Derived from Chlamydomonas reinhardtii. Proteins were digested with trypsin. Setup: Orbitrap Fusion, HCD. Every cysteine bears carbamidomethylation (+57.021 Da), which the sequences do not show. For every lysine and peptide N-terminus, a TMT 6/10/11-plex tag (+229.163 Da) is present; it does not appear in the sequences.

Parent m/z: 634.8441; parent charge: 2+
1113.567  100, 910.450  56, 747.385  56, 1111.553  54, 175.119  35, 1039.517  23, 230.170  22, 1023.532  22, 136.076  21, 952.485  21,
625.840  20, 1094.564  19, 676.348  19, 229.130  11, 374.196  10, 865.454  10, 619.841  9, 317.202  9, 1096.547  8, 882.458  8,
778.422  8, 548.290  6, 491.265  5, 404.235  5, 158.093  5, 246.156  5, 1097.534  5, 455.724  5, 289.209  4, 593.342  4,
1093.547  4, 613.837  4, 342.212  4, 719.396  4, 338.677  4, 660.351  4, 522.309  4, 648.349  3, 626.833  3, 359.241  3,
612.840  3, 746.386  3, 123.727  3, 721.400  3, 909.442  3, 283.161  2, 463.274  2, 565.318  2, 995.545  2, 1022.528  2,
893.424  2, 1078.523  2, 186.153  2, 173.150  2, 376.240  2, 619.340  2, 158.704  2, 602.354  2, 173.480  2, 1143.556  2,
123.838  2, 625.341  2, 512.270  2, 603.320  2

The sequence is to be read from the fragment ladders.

The precursor, m/z 634.8441 with charge state 2+, has neutral mass 1267.674 Da.

y ions read from the C-terminal end; the starting point is water plus a proton (19.018):
y1 175.119: +156.101 = R
y2 246.156: +71.037 = A
y3 359.241: +113.085 = L/I
y4 522.309: +163.068 = Y
y5 593.342: +71.033 = A
y6 721.400: +128.058 = Q
y7 778.422: +57.022 = G
y8 865.454: +87.032 = S
y9 952.485: +87.031 = S
From the last y ion to the intact peptide (MH+): 316.20 = S with the terminal +229.16

The b ions, taken from the N-terminus, build up from a proton (1.007):
b1 317.202: +316.195 = S with the terminal +229.16
b2 404.235: +87.033 = S
b3 491.265: +87.030 = S
b4 548.290: +57.025 = G
b5 676.348: +128.058 = Q
b6 747.385: +71.037 = A
b7 910.450: +163.065 = Y
b8 1023.532: +113.082 = L/I
b9 1094.564: +71.032 = A
Gap between the last b ion and the whole peptide (MH+, less water): 156.11 = R

The matched peptide is SSSGQAYIAR, calculated mass 1267.672 Da. The mass differences alone cannot distinguish L from I.

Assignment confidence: 99%
Peaks accounted for: y1 175.119; y2 246.156; y3 359.241; y4 522.309; y5 593.342; y6 721.400; y7 778.422; y8 865.454; y9 952.485; b1 317.202; b2 404.235; b3 491.265; b4 548.290; b5 676.348; b6 747.385; b7 910.450; b8 1023.532; b9 1094.564; y1-NH3 158.093; y2-NH3 229.130; y3-NH3 342.212; b7-NH3 893.424; a1 289.209; a2 376.240; a3 463.274; a5 648.349; a7 882.458; prec-H2O(2+) 625.840; Y immonium 136.076; cleaved tag 230.170